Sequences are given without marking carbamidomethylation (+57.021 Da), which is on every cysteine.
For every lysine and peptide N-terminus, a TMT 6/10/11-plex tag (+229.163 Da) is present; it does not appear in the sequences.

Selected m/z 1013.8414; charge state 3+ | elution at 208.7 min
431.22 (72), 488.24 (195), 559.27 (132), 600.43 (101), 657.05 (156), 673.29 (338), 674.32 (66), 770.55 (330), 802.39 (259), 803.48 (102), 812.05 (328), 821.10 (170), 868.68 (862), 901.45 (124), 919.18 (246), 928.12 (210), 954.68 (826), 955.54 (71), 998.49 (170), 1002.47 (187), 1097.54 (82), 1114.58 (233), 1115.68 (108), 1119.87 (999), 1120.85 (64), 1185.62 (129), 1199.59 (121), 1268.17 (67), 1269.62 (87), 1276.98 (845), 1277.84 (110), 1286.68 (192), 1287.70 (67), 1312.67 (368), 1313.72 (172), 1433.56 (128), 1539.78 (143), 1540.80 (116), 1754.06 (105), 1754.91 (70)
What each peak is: 431.22: y(3)+, 488.24: y(4)+, 559.27: y(5)+, 673.29: y(6)+, 802.39: y(7)+, 901.45: y(8)+, 1114.58: y(10)+, 1185.62: y(11)+, 1286.68: y(12)+, 1199.59: b(9)+, 600.43: b(9)++, 1312.67: b(10)+, 657.05: b(10)++, 1539.78: b(12)+, 770.55: b(12)++, 821.10: b(13)++, 928.12: b(15)++, 1119.87: b(19)++, 1276.98: b(22)++, 1433.56: b(25)++, 998.49: y(9)-NH3+, 1097.54: y(10)-NH3+, 1269.62: y(12)-NH3+, 812.05: b(13)-H2O++, 868.68: b(14)-H2O++, 919.18: b(15)-H2O++, 954.68: b(16)-H2O++, 674.32: y(6)+ isotope, 803.48: y(7)+ isotope, 1115.68: y(10)+ isotope, 1287.70: y(12)+ isotope, 1313.72: b(10)+ isotope, 1540.80: b(12)+ isotope
Suggested sequence: NPDGDDDQLIQVTITAVNVENAGQQR
How sure: fairly confident
Formula: C123[13C]4H208N37[15N]O48; Calculated mass: 3038.5108 Da; Intensity explained: 93%; Bonds covered: 14 of 25; Source protein: Microsomal triglyceride transfer protein large subunit (Mttp, D4A1W8); Organism: Rattus norvegicus; Precursor neutral mass: 3038.502 Da

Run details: The analysed material came from Rattus norvegicus. Sample details: strain: Han Wistar (RjHan:WI); time: 12 weeks on diet; diet: CDAA and CSAA animals mixed in one TMT plex. Enzyme used for proteolysis: trypsin. Instrument used: Orbitrap Fusion Lumos. Fragmentation used: CID. Fragment m/z values are accurate only to about 0.5.